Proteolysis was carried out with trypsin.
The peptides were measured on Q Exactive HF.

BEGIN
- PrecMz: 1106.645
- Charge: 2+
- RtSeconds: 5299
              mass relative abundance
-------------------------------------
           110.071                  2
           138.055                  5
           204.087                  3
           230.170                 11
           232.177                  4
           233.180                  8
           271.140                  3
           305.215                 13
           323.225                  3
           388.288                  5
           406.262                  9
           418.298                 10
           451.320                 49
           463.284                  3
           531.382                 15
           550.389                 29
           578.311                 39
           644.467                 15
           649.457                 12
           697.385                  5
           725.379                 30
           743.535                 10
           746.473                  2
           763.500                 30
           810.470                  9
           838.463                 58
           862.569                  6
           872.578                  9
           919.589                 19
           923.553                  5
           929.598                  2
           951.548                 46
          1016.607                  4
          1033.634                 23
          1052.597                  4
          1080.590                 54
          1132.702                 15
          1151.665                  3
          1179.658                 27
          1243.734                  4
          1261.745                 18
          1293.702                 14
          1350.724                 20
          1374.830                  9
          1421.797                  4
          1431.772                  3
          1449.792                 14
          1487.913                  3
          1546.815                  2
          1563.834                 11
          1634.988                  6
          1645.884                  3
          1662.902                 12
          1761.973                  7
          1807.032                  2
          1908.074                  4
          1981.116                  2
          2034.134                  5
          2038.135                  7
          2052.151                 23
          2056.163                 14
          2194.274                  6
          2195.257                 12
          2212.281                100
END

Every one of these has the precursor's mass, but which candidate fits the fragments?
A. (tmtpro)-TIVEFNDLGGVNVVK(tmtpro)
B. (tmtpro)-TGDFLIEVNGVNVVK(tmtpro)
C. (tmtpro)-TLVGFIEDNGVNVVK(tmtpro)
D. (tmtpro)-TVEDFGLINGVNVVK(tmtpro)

B, peptide (tmtpro)-TGDFLIEVNGVNVVK(tmtpro). Matched ions (b and y): 14 for A, 27 for B, 16 for C and 16 for D.

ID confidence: 99%
What each peak is: y1 451.320, y2 550.389, y3 649.457, y4 763.500, y5 862.569, y6 919.589, y7 1033.634, y8 1132.702, y9 1261.745, y10 1374.830, y11 1487.913, y12 1634.988, y14 1807.032, b1 406.262, b2 463.284, b3 578.311, b4 725.379, b5 838.463, b6 951.548, b7 1080.590, b8 1179.658, b9 1293.702, b10 1350.724, b11 1449.792, b12 1563.834, b13 1662.902, b14 1761.973, y4-NH3 746.473, y7-NH3 1016.607, y9-H2O 1243.734, b11-H2O 1431.772, b12-NH3 1546.815, b13-NH3 1645.884, a4 697.385, a5 810.470, a6 923.553, a7 1052.597, a8 1151.665, a11 1421.797, parent 2212.281, VNG internal 271.140, whole tag 305.215